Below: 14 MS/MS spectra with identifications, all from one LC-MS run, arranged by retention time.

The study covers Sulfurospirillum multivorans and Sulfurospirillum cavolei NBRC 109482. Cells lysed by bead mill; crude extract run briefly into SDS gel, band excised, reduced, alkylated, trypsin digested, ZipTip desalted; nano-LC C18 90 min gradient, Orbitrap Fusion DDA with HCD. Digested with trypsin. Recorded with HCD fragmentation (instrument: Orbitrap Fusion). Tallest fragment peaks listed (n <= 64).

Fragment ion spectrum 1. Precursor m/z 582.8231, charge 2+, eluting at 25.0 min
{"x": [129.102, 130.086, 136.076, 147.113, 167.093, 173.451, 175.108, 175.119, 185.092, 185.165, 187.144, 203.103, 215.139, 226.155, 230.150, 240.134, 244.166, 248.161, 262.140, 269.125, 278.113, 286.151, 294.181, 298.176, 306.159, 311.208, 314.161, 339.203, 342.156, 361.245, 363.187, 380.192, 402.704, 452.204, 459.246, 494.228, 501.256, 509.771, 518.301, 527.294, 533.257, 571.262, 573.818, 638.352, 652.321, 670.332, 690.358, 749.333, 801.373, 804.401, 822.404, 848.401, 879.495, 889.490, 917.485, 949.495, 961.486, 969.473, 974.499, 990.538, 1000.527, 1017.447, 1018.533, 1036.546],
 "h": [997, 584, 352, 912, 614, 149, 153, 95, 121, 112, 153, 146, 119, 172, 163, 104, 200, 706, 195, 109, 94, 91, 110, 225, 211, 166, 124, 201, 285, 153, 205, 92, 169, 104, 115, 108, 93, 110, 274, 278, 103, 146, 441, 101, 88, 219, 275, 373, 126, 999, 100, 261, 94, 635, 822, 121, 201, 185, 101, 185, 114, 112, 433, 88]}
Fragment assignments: 804.401: b6, 129.102: y1-H2O, 147.113: y1, 917.485: b7, 248.161: y2, 889.490: a7, 130.086: y1-NH3, 573.818: p-H2O 2+, 1018.533: b8, 136.076: imm(Y), 527.294: b4, 690.358: b5, 518.301: y8 2+, 990.538: a8, 402.704: b6 2+, 230.150: y2-H2O, 187.144: int LT-CO, 361.245: y3, 215.139: int LT, 459.246: b7 2+, 1000.527: b8-H2O, 509.771: b8 2+, 269.125: b2-NH3, 638.352: y5, 278.113: int YN, 879.495: y7, 501.256: b8-NH3 2+, 286.151: b2
Proposed peptide: ERIQYNLTK, probability 0.99
Molecular formula: C51H85N15O16 | Intensity explained: 61% | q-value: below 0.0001 | Observed mass: 1163.632 Da

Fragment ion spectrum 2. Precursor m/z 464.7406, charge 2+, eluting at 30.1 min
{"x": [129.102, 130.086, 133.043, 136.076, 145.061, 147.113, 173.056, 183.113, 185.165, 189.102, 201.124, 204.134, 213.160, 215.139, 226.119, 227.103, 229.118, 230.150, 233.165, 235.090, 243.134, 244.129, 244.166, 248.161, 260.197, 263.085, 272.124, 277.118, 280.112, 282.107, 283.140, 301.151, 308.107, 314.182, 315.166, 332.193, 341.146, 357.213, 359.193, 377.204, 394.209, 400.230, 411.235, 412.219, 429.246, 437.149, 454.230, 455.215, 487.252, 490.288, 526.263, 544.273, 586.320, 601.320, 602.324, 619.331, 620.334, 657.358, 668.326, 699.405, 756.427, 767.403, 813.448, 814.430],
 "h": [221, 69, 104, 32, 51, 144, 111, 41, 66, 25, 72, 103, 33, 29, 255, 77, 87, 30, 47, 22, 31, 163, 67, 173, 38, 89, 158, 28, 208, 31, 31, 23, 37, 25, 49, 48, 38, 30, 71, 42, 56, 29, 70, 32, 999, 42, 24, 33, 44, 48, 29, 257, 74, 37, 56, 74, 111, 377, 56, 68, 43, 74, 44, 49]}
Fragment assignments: 129.102: y1-H2O, 147.113: y1, 201.124: y2-NH3, 130.086: y1-NH3, 668.326: y6, 332.193: b3, 233.165: a2, 136.076: imm(Y), 314.182: b3-H2O
Proposed peptide: FIAEYSAK, probability 0.90
Molecular formula: C44H65N9O13 | Intensity explained: 12% | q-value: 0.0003 | Observed mass: 927.467 Da
Probable co-eluting peptide: C[Carbamidomethyl]FEIETK (2+, m/z 463.72): 248.161: y2, 308.107: b2, 377.204: y3, 437.149: b3, 490.288: y4, 619.331: y5

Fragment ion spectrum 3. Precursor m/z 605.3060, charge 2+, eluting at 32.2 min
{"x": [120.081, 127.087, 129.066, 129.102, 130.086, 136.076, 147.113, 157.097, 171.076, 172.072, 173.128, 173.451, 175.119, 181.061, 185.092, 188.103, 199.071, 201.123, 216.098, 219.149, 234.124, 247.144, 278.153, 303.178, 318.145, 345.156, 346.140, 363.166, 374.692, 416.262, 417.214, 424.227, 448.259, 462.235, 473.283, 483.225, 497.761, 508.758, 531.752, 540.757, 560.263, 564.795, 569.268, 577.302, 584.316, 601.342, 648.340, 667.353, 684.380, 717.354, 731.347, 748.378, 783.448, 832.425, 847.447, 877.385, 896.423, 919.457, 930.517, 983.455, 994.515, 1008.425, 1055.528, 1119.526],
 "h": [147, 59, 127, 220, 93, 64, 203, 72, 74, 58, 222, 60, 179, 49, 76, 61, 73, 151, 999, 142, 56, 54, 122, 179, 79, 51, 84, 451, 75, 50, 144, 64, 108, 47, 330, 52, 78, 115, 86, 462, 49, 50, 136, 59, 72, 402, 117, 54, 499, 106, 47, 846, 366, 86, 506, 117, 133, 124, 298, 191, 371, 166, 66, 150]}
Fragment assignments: 216.098: b2, 748.378: y6, 847.447: y7, 684.380: y6-CH4SO, 363.166: b3, 601.342: y5, 994.515: y8, 783.448: y7-CH4SO, 473.283: y4, 930.517: y8-CH4SO, 175.119: y1, 303.178: y2, 120.081: imm(F), 219.149: int FV-CO, 346.140: b3-NH3, 497.761: y8 2+, 374.692: y6 2+, 199.071: b2-NH3, 584.316: y5-NH3, 424.227: y7 2+, 188.103: a2, 247.144: int FV, 345.156: b3-H2O, 416.262: y3, 462.235: b4, 731.347: y6-NH3
Proposed peptide: TNFVM[Oxidation]QGIQR, probability 0.99
Molecular formula: C51H84N16O16S | Intensity explained: 60% | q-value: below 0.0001 | Observed mass: 1208.597 Da

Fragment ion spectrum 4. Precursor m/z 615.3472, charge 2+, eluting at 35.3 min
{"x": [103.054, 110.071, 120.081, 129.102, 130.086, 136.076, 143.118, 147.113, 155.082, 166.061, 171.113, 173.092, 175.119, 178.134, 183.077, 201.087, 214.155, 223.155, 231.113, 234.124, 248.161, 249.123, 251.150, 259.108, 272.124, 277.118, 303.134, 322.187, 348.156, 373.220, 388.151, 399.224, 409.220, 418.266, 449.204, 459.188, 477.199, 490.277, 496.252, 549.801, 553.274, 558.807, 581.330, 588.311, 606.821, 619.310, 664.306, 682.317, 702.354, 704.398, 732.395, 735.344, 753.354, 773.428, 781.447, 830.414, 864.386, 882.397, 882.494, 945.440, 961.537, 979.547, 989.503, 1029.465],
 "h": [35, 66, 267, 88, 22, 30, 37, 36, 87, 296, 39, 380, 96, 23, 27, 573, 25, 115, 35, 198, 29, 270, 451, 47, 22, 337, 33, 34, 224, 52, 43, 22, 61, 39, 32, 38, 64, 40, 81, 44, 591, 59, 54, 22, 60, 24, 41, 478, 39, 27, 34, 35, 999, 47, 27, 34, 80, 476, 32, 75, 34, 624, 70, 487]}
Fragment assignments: 979.547: y9, 251.150: b2, 223.155: a2, 129.102: y1-H2O, 110.071: imm(H), 558.807: y10 2+, 581.330: y5, 549.801: y10-H2O 2+, 490.277: y9 2+, 418.266: y4, 147.113: y1, 961.537: y9-H2O, 882.494: y8, 136.076: imm(Y), 248.161: y2, 781.447: y7, 130.086: y1-NH3
Proposed peptide: IHPTSIYGITK, probability 0.99
Molecular formula: C57H92N14O16 | Intensity explained: 20% | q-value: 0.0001 | Observed mass: 1228.680 Da
Probable co-eluting peptide: AEFEAEGSSFR (2+, m/z 615.27): 175.119: y1, 201.087: b2, 322.187: y2, 348.156: b3, 409.220: y3, 477.199: b4, 496.252: y4, 553.274: y5, 682.317: y6, 753.354: y7, 882.397: y8, 1029.465: y9

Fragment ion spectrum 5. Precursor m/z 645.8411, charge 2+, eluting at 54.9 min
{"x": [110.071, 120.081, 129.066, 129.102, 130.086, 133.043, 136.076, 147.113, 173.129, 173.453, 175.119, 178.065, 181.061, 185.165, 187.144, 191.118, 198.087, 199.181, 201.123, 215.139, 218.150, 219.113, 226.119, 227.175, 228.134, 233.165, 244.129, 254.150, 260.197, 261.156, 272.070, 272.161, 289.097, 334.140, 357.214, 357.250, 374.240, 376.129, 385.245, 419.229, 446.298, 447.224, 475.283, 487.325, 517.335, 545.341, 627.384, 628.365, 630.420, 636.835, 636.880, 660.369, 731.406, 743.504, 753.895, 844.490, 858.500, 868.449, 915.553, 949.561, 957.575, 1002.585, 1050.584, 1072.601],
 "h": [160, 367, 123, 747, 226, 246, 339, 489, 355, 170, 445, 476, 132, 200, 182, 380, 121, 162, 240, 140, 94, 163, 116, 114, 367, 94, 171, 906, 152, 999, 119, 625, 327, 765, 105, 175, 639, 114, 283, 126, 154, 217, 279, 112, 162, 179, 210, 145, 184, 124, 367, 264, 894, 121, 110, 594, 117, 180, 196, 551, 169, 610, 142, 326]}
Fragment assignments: 129.102: y1-H2O, 1002.585: y10, 147.113: y1, 289.097: b2, 133.043: a1, 130.086: y1-NH3, 915.553: y9, 630.420: y6, 517.335: y5, 446.298: y4, 260.197: y2, 636.835: p-H2O 2+, 743.504: y7, 272.070: b2-NH3, 376.129: b3
Proposed peptide: C[Carbamidomethyl]QSGDILASVIK, probability 0.99
Molecular formula: C54H95N15O19S | Intensity explained: 21% | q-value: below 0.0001 | Observed mass: 1289.668 Da

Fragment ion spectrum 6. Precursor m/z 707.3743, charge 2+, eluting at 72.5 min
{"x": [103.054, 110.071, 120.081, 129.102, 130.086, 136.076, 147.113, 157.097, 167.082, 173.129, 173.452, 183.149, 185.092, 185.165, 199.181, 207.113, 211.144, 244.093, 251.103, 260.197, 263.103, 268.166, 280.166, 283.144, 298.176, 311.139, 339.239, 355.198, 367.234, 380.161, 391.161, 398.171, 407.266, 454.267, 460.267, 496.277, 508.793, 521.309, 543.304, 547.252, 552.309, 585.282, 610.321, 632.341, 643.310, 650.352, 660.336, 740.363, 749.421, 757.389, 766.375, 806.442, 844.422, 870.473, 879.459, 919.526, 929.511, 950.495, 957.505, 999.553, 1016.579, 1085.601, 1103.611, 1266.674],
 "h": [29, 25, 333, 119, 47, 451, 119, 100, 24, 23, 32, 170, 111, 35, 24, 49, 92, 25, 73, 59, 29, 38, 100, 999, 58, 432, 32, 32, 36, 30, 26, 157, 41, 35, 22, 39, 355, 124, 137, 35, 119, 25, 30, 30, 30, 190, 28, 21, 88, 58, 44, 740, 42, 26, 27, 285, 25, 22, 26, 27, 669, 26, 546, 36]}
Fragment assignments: 283.144: a2, 806.442: y7, 1016.579: y9, 1103.611: y10, 136.076: imm(Y), 311.139: b2, 508.793: y9 2+, 120.081: imm(F), 919.526: y8, 650.352: y5, 183.149: int PL-CO, 398.171: b3, 543.304: y10-H2O 2+, 521.309: y4, 129.102: y1-H2O, 552.309: y10 2+, 147.113: y1, 185.092: int SP, 157.097: int GV, 280.166: int SPL-H2O, 211.144: int PL, 749.421: y6, 251.103: int YS, 260.197: y2, 298.176: int SPL, 130.086: y1-NH3, 407.266: y3, 496.277: int PLGVE, 268.166: int PLG, 367.234: int PLGV, 1266.674: y11, 355.198: int SPLG, 632.341: y5-H2O, 610.321: int PLGVEN, 380.161: b3-H2O, 999.553: y9-NH3, 391.161: int ENF, 1085.601: y10-H2O, 244.093: int EN, 167.082: int SP-H2O, 460.267: y8 2+
Proposed peptide: FYSPLGVENFLK, probability 0.99
Molecular formula: C69H100N14O18 | Intensity explained: 91% | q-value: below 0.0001 | Observed mass: 1412.734 Da

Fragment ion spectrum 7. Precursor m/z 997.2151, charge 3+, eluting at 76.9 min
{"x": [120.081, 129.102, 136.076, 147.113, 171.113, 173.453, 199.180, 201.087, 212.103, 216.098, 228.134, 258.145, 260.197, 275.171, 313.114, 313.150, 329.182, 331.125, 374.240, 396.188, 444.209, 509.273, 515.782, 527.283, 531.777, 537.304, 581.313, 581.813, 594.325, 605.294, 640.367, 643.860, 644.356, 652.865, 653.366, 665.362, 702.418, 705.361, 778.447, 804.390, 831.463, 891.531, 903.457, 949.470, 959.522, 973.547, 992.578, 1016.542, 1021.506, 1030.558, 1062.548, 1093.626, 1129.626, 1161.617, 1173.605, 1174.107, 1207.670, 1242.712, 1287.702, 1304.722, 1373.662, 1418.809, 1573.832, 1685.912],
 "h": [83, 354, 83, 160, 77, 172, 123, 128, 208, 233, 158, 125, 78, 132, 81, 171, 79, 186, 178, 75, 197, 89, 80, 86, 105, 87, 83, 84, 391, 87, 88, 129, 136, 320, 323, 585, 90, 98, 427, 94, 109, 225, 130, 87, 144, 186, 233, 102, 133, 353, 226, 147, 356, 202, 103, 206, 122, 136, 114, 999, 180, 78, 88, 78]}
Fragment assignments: 1304.722: y12, 665.362: y6, 778.447: y7, 594.325: y5, 1129.626: b11, 129.102: y1-H2O, 1030.558: b10, 653.366: y12 2+ isotope, 652.865: y12 2+, 216.098: int NT, 992.578: y9, 891.531: y8, 212.103: int PN, 444.209: int INTD, 331.125: int NTD, 374.240: y3, 313.150: int PNT, 147.113: y1, 228.134: int IN, 1093.626: y10, 959.522: b9, 1242.712: b12, 644.356: y12-NH3 2+, 275.171: y2, 643.860: y12-H2O 2+, 201.087: int EA, 258.145: y2-NH3, 199.180: a2, 1207.670: y11, 1287.702: y12-NH3, 831.463: b7, 702.418: b6, 640.367: int PNTTLI, 537.304: y4, 527.283: int PNTTL, 136.076: imm(Y), 120.081: imm(F), 313.114: int NTD-H2O, 515.782: b10 2+, 329.182: int KEA, 1685.912: b16, 171.113: int AV
Proposed peptide: IIKEAFEGAAVINTDLPNTTLIAGYVQK, probability 0.99
Molecular formula: C136H221N33O42 | Intensity explained: 76% | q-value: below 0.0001 | Observed mass: 2988.623 Da

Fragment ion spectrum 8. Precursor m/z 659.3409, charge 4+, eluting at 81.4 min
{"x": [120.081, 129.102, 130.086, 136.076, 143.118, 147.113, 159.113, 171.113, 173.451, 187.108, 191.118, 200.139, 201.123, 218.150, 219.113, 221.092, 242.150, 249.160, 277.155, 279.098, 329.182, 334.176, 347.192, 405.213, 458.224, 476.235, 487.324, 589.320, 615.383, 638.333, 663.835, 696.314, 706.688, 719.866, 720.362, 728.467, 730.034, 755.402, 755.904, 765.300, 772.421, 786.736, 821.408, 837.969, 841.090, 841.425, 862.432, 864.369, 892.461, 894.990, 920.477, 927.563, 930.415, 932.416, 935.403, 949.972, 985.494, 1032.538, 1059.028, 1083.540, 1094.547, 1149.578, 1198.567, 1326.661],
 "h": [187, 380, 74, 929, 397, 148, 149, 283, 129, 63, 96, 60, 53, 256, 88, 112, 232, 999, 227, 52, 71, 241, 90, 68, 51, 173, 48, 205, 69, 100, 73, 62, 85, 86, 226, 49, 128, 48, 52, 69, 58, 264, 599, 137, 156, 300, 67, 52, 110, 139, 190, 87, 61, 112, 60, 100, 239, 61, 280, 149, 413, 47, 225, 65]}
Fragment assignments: 249.160: a2, 136.076: imm(Y), 821.408: y7, 1094.547: y19 2+, 143.118: int GI-CO, 129.102: y1-H2O, 841.425: y22 3+ isotope, 171.113: int GI, 1059.028: y18 2+, 786.736: y21 3+, 218.150: y2, 334.176: b3, 985.494: y17 2+, 242.150: int GIA, 277.155: b2, 720.362: y6, 1198.567: y10, 589.320: y5, 920.477: y8, 120.081: imm(F), 476.235: y4, 841.090: y22 3+, 1083.540: y9, 147.113: y1, 730.034: y19 3+, 221.092: int YG, 892.461: y15 2+, 949.972: y16 2+, 191.118: int AF-CO, 347.192: y3, 219.113: int AF, 130.086: y1-NH3, 663.835: y11 2+, 329.182: y3-H2O, 405.213: int YGIA, 1326.661: y11, 200.139: y2-H2O, 201.123: y2-NH3, 279.098: int DY, 458.224: y4-H2O
Proposed peptide: IYGIAFADKESLKDYVTMIEEAK, probability 0.99
Molecular formula: C120H188N26O38S | Intensity explained: 83% | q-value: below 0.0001 | Observed mass: 2633.334 Da

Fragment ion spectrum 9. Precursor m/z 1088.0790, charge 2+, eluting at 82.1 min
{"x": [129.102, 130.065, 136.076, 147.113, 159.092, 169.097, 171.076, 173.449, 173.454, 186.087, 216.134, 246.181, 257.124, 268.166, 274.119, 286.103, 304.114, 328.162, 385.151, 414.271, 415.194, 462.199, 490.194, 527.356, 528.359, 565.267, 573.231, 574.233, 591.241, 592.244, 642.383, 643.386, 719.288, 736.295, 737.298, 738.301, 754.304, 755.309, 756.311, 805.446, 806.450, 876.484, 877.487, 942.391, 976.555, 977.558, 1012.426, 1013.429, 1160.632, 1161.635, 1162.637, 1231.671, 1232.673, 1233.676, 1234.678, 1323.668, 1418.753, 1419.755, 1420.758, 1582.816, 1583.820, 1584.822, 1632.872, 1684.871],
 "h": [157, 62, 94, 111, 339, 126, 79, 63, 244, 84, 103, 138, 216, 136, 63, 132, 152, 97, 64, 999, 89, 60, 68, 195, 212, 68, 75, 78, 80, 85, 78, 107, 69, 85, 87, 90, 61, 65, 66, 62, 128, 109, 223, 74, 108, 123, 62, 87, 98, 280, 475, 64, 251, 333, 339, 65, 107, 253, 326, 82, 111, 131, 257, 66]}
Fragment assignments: 1632.872: y15, 257.124: b3, 129.102: y1-H2O, 147.113: y1, 328.162: b4, 415.194: b5, 186.087: b2, 565.267: y5, 1323.668: y12
Proposed peptide: ANAASKPVITATQMLLSMAEK, probability 0.90
Molecular formula: C93H163N25O30S2 | Intensity explained: 12% | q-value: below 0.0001 | Observed mass: 2174.143 Da

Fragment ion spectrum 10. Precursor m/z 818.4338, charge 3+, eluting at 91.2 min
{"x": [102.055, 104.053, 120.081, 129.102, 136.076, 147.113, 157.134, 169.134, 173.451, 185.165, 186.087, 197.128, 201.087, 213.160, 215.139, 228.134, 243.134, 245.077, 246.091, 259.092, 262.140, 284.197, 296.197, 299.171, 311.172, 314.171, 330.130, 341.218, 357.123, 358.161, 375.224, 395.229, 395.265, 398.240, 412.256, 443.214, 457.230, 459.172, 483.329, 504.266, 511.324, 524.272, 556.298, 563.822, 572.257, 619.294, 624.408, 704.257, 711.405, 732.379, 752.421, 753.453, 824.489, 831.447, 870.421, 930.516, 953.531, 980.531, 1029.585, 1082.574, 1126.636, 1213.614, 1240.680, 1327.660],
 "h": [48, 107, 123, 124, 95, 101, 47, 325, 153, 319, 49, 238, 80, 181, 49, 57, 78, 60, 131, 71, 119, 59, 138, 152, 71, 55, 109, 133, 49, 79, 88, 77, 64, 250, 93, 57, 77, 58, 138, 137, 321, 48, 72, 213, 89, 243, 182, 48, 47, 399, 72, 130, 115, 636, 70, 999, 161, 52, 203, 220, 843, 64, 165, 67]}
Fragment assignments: 930.516: y8, 1126.636: y10, 831.447: y7, 732.379: y6, 169.134: int PV-CO, 511.324: b5, 185.165: a2, 398.240: b4, 619.294: y5, 197.128: int PV, 1082.574: b10, 563.822: y10 2+, 1029.585: y9, 624.408: b6, 213.160: b2, 1240.680: y11, 953.531: b9, 299.171: int QGI, 296.197: int PVV, 483.329: a5, 504.266: y4, 341.218: b3, 246.091: int MN, 753.453: b7, 129.102: y1-H2O, 262.140: y2, 824.489: b8, 330.130: int EAE, 104.053: imm(M), 147.113: y1, 412.256: int QGII, 375.224: y3, 201.087: int EA, 358.161: int LDE, 243.134: int IE, 457.230: int VLDE, 259.092: int EE, 311.172: int NPV, 1327.660: b12, 395.265: int PVVV, 1213.614: b11, 245.077: int DE, 284.197: int GII, 459.172: int EAEE, 228.134: int VQ, 443.214: int IEAE, 314.171: int IEA, 215.139: int IE-CO, 186.087: int QG, 102.055: imm(E)
Proposed peptide: IVQGIIEAEEMNPVVVLDEIDK, probability 0.99
Molecular formula: C108H181N25O37S | Intensity explained: 89% | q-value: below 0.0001 | Observed mass: 2452.280 Da

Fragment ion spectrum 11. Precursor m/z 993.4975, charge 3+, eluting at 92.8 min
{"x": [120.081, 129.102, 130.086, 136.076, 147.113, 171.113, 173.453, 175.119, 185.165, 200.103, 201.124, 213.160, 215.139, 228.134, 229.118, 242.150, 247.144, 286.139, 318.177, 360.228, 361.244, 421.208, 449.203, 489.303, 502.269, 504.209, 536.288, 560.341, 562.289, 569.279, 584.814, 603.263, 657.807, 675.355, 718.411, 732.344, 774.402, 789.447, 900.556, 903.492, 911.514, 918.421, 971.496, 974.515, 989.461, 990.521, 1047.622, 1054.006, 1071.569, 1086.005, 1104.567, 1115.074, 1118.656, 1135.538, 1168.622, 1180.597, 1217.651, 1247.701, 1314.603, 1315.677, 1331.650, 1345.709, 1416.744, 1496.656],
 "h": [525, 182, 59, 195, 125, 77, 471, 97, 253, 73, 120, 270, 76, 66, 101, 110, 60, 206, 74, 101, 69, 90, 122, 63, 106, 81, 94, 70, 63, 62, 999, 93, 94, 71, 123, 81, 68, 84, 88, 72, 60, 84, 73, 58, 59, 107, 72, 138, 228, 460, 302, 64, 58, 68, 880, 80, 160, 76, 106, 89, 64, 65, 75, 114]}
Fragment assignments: 120.081: imm(F), 1086.005: y19 2+, 213.160: b2, 185.165: a2, 136.076: imm(Y), 129.102: y1-H2O, 1054.006: y19-CH4SO 2+, 147.113: y1, 1496.656: y13, 360.228: b3, 918.421: y8, 732.344: y7, 318.177: y4, 675.355: int PFGM[Oxidation]LI, 1135.538: y20 2+, 569.279: y6, 130.086: y1-NH3, 989.461: y9
Proposed peptide: LVFFTTVPFGM[Oxidation]LISEQYAWYNHGGGK, probability 0.90
Molecular formula: C142H200N32O37S | Intensity explained: 31% | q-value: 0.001 | Observed mass: 2977.471 Da

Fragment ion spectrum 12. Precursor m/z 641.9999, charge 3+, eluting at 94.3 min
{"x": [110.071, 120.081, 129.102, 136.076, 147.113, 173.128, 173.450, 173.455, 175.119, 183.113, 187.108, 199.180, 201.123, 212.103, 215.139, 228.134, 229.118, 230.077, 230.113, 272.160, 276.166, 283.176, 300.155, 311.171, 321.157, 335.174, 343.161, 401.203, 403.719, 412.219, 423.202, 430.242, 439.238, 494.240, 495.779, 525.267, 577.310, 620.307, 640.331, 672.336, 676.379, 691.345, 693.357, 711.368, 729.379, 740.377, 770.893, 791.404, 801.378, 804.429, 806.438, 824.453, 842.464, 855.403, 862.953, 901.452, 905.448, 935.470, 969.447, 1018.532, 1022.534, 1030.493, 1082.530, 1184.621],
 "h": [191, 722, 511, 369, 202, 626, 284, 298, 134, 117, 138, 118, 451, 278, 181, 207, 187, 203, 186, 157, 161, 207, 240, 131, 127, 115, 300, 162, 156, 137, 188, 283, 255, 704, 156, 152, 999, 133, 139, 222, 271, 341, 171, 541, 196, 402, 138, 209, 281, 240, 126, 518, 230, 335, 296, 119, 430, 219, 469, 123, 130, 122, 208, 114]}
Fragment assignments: 577.310: y5-CH4SO, 120.081: imm(F), 494.240: y4, 711.368: b8-H2O, 824.453: b9-H2O, 969.447: y8, 905.448: y8-CH4SO, 740.377: y6, 691.345: y12 2+, 855.403: y7, 343.161: int LND, 430.242: y4-CH4SO, 212.103: y3 2+, 676.379: y6-CH4SO, 300.155: int LDA, 842.464: b9, 791.404: y7-CH4SO, 1082.530: y9, 729.379: b8, 423.202: y3, 230.113: b3, 401.203: int TLDA, 276.166: y2, 640.331: b7-H2O, 412.219: b5-H2O, 175.119: y1, 311.171: b4-H2O, 321.157: y5 2+, 1018.532: y9-CH4SO, 1184.621: b12
Proposed peptide: AGTVTLDAILNDVFAM[Oxidation]TR, probability 0.99
Molecular formula: C83H138N22O28S | Intensity explained: 55% | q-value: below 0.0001 | Observed mass: 1922.978 Da
Probable co-eluting peptide: GKPVPNAEVEVEFYNTK (3+, m/z 641.00): 147.113: y1, 283.176: b3, 525.267: y4, 672.336: y5, 801.378: y6

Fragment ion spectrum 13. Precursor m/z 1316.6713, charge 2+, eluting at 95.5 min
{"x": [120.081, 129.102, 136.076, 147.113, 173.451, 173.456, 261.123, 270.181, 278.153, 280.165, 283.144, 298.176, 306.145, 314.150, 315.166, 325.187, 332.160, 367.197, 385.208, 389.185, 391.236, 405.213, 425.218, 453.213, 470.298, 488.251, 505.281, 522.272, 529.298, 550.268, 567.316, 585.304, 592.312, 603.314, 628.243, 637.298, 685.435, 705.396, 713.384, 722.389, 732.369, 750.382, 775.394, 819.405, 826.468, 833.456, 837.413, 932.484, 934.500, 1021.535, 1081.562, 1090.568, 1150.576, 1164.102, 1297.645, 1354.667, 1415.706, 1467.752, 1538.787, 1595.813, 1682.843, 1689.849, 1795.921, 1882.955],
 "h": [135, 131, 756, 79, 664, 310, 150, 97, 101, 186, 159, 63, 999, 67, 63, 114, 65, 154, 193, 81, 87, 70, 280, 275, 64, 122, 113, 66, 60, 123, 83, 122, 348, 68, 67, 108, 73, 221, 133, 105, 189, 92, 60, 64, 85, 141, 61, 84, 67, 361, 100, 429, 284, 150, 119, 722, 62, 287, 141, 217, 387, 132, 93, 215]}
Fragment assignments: 306.145: b3, 136.076: imm(Y), 1354.667: y12, 1090.568: y21 2+, 1682.843: y16, 1021.535: y9, 592.312: y5, 1467.752: y13, 1150.576: y10, 425.218: a4, 453.213: b4, 705.396: y6, 1595.813: y15, 1882.955: y18, 385.208: int PSIS, 732.369: b7-H2O, 280.165: int PSI-H2O, 261.123: y2-NH3, 1164.102: y22 2+, 833.456: y7, 1538.787: y14, 120.081: imm(F), 129.102: y1-H2O, 550.268: b5, 488.251: y4-NH3, 1297.645: y11, 505.281: y4, 637.298: b6, 722.389: a7, 278.153: y2, 1081.562: y21-H2O 2+, 1795.921: y17, 750.382: b7, 391.236: y3, 932.484: b9-H2O, 147.113: y1, 314.150: int FPS-H2O, 934.500: y8, 522.272: a5, 332.160: int FPS, 819.405: b8-H2O, 315.166: int LSN, 298.176: int PSI, 837.413: b8
Proposed peptide: AAYFPSISLSGALGFESTQLSNLMK, probability 0.99
Molecular formula: C119H186N28O37S | Intensity explained: 77% | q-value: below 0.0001 | Observed mass: 2631.328 Da

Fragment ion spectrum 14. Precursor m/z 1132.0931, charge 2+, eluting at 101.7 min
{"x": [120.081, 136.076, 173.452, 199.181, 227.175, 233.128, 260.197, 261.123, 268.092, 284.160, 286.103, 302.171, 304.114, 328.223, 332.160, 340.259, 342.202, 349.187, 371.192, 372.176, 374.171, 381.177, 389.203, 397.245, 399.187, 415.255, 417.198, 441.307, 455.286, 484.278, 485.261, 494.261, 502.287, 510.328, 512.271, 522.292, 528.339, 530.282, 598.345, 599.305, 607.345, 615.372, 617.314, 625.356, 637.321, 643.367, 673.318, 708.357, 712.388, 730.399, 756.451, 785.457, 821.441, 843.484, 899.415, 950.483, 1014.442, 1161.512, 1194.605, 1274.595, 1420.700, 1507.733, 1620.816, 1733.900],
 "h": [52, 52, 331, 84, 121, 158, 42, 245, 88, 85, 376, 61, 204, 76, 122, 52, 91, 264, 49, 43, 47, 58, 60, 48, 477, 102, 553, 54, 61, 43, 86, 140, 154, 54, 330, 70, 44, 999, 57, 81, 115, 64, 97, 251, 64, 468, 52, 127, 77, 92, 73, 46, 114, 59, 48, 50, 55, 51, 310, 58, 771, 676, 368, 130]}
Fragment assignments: 530.282: b5, 1420.700: y12, 1507.733: y13, 417.198: b4, 399.187: b4-H2O, 643.367: b6, 286.103: b3-H2O, 1620.816: y14, 512.271: b5-H2O, 1194.605: y10, 625.356: b6-H2O, 304.114: b3, 502.287: a5, 1733.900: y15, 708.357: y6, 227.175: int LL, 821.441: y7, 415.255: int STLL, 284.160: int STL-H2O, 199.181: int LL-CO, 328.223: int TLL, 756.451: b7, 522.292: y4, 637.321: y5, 615.372: a6, 302.171: int STL, 389.203: a4, 843.484: b8, 441.307: int TLLI, 673.318: int PFELAD, 120.081: imm(F), 340.259: int LLI, 950.483: y8, 374.171: int EPF, 260.197: y2
Proposed peptide: DSTLLIISPEPFELADDFIK, probability 0.99
Molecular formula: C105H163N21O34 | Intensity explained: 73% | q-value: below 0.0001 | Observed mass: 2262.172 Da